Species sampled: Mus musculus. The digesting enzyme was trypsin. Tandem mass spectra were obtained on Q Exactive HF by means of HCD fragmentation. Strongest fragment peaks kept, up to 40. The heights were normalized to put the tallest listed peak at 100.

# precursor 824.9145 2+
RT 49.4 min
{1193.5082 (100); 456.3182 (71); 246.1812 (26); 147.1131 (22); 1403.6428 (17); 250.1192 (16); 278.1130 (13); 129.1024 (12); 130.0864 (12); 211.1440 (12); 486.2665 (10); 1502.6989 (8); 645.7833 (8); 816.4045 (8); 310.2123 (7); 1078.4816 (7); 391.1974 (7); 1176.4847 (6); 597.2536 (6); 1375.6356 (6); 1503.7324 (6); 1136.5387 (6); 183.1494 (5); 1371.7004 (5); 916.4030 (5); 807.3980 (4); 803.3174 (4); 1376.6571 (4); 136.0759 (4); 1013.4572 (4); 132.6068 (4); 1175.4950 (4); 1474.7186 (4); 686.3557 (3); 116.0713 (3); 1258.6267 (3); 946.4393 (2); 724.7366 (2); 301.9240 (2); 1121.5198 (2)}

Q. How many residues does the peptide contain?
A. It contains 14 residues.

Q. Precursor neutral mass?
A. 1647.814 Da, calculated as (m/z − 1.00728) × 2.

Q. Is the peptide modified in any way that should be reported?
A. No, none.

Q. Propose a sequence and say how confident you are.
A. NYIEERSGEDPLVK
Confidence: 0.99

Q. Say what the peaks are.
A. 129.1024 [y1-H2O], 130.0864 [y1-NH3], 136.0759 [immonium Y], 147.1131 [y1], 183.1494 [internal-PL-CO], 211.1440 [internal-PL], 246.1812 [y2], 250.1192 [a2], 278.1130 [b2], 310.2123 [internal-PLV], 391.1974 [b3], 456.3182 [y4], 597.2536 [b10^2+], 645.7833 [b11^2+], 686.3557 [y12^2+], 816.4045 [precursor-NH3^2+], 1078.4816 [b9], 1175.4950 [b10-H2O], 1176.4847 [b10-NH3], 1193.5082 [b10], 1258.6267 [y11], 1371.7004 [y12], 1403.6428 [b12], 1474.7186 [a13], 1502.6989 [b13]

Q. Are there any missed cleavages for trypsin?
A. 1 in total, after R6.